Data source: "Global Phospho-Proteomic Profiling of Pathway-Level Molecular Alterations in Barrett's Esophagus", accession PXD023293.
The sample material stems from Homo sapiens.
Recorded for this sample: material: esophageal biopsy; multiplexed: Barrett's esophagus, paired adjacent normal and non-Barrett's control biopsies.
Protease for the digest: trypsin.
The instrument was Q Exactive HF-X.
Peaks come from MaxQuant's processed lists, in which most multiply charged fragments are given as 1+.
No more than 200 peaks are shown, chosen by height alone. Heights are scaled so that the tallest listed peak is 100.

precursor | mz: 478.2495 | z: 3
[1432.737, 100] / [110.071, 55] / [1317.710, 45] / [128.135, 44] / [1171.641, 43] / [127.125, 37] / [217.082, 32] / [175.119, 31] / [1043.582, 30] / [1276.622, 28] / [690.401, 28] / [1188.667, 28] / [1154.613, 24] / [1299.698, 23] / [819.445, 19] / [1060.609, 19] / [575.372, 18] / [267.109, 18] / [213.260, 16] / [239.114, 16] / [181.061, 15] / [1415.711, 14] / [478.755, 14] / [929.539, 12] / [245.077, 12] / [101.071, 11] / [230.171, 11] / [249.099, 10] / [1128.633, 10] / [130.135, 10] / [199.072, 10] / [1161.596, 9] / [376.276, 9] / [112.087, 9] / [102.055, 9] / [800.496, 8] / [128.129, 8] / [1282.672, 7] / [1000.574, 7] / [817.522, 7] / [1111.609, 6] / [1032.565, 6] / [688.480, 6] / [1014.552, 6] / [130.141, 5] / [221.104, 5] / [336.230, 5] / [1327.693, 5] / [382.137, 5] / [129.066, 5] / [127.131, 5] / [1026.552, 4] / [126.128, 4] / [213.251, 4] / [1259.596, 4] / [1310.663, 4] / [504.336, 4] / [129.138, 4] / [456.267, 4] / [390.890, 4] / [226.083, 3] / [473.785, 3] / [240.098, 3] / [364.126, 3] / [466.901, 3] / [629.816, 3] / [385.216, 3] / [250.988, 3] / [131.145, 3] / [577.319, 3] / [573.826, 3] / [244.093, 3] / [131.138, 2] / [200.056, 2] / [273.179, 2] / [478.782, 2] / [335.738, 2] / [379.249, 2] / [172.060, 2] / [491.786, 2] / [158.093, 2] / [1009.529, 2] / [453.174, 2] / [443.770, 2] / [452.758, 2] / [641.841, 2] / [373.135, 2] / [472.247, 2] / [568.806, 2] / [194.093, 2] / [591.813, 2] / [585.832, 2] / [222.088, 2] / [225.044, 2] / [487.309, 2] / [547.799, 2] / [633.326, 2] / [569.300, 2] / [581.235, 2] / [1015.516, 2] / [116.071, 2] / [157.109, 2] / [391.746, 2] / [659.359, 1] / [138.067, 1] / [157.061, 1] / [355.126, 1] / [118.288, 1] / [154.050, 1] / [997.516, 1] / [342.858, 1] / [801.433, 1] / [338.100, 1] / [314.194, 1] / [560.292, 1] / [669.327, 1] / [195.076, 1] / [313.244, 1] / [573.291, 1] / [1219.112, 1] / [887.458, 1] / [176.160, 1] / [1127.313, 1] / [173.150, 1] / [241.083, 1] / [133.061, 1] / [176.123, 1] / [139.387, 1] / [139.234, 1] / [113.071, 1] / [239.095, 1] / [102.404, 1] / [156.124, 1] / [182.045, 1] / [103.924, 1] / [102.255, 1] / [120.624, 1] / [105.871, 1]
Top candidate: DEQNEEK[+229.1629]RR, almost certain, 99%
Calculated monoisotopic mass: 1431.7269 Da | Precursor mass error: -0.2 ppm | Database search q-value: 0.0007 | From protein: Myosin-11 (MYH11, P35749) | Precursor neutral mass: 1431.727 Da | Residues whose order the peaks leave open: K7-R8
Peak assignments: 101.07 [imm. Q], 102.06 [imm. E], 112.09 [imm. R-NH3], 126.13 [reporter ion], 127.13 [reporter ion], 127.13 [reporter ion], 128.13 [reporter ion], 128.14 [reporter ion], 129.14 [reporter ion], 130.14 [reporter ion], 130.14 [reporter ion], 131.14 [reporter ion], 131.15 [reporter ion], 157.11 [y1-H2O], 158.09 [y1-NH3], 175.12 [y1], 176.12 [y1 M+1], 217.08 [a2], 230.17 [whole tag], 245.08 [b2], 314.19 [y2-NH3], 336.23 [y3-NH3^2+], 355.13 [b3-H2O], 373.14 [b3], 472.25 [precursor-H2O^3+], 473.79 [y5^2+], 585.83 [y7-H2O^2+], 629.82 [b8^2+], 659.36 [y8^2+], 688.48 [y3], 800.50 [y4-NH3], 817.52 [y4], 929.54 [y5-NH3], 1043.58 [y6-NH3], 1060.61 [y6], 1171.64 [y7-NH3], 1188.67 [y7], 1299.70 [y8-H2O], 1317.71 [y8], 1432.74 [precursor]